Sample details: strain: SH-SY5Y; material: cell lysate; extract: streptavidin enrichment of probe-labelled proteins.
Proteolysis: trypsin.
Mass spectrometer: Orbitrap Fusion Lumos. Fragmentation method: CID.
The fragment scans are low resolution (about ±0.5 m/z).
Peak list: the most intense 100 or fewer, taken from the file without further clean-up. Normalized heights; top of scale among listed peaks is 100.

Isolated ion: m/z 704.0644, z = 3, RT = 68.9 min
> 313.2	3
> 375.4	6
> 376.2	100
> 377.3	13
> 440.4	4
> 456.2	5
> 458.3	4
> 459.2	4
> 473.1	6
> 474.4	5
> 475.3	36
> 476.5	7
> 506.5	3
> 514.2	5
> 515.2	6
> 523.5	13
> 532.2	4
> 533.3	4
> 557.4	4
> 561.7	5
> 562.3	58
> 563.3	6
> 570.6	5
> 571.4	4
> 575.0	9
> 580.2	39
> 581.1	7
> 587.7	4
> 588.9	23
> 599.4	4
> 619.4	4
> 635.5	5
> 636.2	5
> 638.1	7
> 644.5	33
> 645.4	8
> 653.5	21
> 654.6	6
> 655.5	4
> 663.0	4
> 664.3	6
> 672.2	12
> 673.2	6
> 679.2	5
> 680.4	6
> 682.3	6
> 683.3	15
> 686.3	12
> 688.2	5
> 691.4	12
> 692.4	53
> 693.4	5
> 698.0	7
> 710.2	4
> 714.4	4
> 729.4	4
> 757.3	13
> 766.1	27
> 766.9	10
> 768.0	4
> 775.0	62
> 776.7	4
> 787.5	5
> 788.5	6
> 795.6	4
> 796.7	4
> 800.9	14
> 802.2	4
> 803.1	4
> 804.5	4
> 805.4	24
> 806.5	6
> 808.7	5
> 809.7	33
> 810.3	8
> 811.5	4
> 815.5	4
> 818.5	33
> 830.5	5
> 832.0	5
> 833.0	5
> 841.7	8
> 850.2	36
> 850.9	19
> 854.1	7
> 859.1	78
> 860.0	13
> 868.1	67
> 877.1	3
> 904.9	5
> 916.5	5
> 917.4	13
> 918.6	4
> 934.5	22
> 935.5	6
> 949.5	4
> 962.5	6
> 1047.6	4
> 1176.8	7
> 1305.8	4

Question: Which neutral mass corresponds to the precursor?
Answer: Result 2109.171 Da; calc: (m/z − 1.00728) × 3.

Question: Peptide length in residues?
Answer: Length: 14 residues.

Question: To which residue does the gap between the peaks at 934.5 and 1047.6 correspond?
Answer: A residue mass of 113.1, that of leucine or isoleucine (L/I), matches the observed gap of 113.1.

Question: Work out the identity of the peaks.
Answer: 376.2 y1 | 475.3 y2 | 562.3 y3 | 691.4 y4 | 805.4 y5 | 934.5 y6 | 1047.6 y7 | 575.0 y8++ | 714.4 b4 | 815.5 b5 | 962.5 b6 | 532.2 b7++ | 1176.8 b8 | 588.9 b8++ | 1305.8 b9 | 653.5 b9++ | 775.0 b11++ | 818.5 b12++ | 868.1 b13++ | 917.4 y6-NH3 | 523.5 b7-H2O++ | 644.5 b9-H2O++ | 766.1 b11-H2O++ | 809.7 b12-H2O++ | 859.1 b13-H2O++ | 377.3 y1 M+1 | 476.5 y2 M+1 | 563.3 y3 M+1 | 806.5 y5 M+1 | 918.6 y6-NH3 M+1 | 935.5 y6 M+1

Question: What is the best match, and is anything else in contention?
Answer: LK(tmt)ENTFTIENESVK(tmt)
Certainty: high

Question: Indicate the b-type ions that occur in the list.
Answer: b4, b5, b6, b7, b8, b9, b11, b12 and b13.

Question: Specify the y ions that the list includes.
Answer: y1, y2, y3, y4, y5, y6, y7 and y8.

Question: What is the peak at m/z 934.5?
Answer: The ion observed at m/z 934.5 is y6. It represents the last 6 residues (ENESVK), charge 1+.

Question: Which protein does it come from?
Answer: Elongator complex protein 2 (ELP2, Q6IA86), residues 255 to 268.